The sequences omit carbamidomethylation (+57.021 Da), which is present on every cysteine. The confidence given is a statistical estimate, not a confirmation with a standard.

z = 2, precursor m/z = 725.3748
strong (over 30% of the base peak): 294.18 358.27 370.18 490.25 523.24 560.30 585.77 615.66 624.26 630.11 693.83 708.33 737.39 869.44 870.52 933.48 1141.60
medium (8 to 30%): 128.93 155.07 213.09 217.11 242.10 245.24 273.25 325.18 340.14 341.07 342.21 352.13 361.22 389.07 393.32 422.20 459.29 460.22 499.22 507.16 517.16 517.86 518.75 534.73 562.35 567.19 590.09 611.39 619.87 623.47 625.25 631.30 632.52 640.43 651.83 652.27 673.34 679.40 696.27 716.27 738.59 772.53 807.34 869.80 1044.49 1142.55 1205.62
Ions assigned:
y8: 933.48
y5: 624.26
y4: 523.24
y6: 737.39
y2: 294.18
y3: 422.20
a2: 217.11
b5-H2O: 499.22
y12(2+): 651.83
a4: 361.22
b4: 389.07
b2: 245.24
b7-NH3: 696.27
precursor-H2O(2+): 716.27
b5: 517.16
y5+i: 625.25
y9-NH3: 1044.49
y6+i: 738.59
y11: 1205.62
Sequence: FPGSQPVLTTQM(+15.99)K (confidence 0.99)
Elemental formula: C64H104N16O20S | Calculated mass: 1448.7334 Da | Mass error: +1.2 ppm | Intensity explained: 31% | Cleavages seen: 9 of 12 | Neutral mass: 1448.735 Da | Order not shown by the fragments: G3-S4, P6-V7, M12-K13

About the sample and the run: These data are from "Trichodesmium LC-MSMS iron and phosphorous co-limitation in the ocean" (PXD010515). The sample analysed here came from Trichodesmium erythraeum IMS101. Cleavage enzyme: trypsin. Instrument of acquisition: Orbitrap Fusion. Fragment tolerance: 0.5 m/z.